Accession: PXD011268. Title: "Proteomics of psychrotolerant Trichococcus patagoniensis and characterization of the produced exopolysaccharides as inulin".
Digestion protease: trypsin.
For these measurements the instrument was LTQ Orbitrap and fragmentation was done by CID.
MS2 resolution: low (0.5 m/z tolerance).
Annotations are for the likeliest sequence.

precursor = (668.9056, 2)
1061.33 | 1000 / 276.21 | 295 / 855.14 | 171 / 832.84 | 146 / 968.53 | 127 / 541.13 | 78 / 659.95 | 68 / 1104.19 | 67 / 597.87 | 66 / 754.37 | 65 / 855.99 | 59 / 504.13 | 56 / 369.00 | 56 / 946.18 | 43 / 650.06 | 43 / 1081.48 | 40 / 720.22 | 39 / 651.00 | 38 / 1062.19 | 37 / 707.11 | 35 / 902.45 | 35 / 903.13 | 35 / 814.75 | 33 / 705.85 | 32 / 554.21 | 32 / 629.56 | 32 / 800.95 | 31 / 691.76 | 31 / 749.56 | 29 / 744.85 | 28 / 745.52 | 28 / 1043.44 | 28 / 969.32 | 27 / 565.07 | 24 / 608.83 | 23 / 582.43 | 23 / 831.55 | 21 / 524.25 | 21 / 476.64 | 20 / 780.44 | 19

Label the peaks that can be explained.
276.21 = y2; 369.00 = b4; 504.13 = y4; 541.13 = y9²⁺; 565.07 = b6-H2O; 597.87 = y10²⁺; 720.22 = b7; 754.37 = y6; 855.14 = y7; 855.99 = y7 iso1; 968.53 = y8; 1043.44 = b10-H2O; 1061.33 = b10; 1062.19 = b10 iso1; 1081.48 = y9

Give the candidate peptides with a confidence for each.
AAIIITHIIDTR
How sure: very strong

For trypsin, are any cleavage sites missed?
Zero missed sites.

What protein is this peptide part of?
Nucleotide-binding universal stress UspA family protein (C8U37_101166, A0A2T5IR85), residues 34 to 45.